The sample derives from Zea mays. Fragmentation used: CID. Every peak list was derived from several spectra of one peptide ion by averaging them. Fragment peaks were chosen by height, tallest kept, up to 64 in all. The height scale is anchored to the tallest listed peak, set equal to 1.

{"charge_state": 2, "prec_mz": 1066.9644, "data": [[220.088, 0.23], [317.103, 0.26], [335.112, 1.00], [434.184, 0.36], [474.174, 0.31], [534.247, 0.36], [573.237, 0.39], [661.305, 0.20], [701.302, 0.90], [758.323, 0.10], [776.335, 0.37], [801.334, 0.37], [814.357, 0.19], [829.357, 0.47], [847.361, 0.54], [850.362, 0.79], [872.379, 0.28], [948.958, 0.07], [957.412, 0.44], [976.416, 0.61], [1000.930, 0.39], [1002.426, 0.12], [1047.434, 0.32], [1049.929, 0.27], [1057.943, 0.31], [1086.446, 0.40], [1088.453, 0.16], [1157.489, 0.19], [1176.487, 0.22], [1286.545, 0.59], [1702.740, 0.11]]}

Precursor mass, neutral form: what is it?
2131.914 Da, the result of (m/z minus 1.00728) times 2.

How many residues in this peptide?
A total of 20 residues.

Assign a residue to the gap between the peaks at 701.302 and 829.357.
A residue mass of 128.059, that of glutamine (Q), matches the observed gap of 128.055.

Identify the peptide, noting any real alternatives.
ASEGEVQQQEAEADQVVDSN
Chance of being right: 99%

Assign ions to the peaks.
y2 220.088; y3 335.112; y4 434.184; y6 661.305; y7 776.335; y8 847.361; y9 976.416; y10 1047.434; y11 1176.487; b5 474.174; b6 573.237; b7 701.302; b8 829.357; b9 957.412; b10 1086.446; b11 1157.489; b12 1286.545; y3-H2O 317.103; y7-H2O 758.323; parent-H2O²⁺ 1057.943

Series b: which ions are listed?
b5, b6, b7, b8, b9, b10, b11 and b12.

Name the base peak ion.
The peak at m/z 335.112 comes from y3, that is, the last 3 residues (DSN), charge 1+.

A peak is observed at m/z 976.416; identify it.
It is y9 at m/z 976.416: the last 9 residues (EADQVVDSN), charge 1+.

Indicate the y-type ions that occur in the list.
y2, y3, y4, y6, y7, y8, y9, y10 and y11.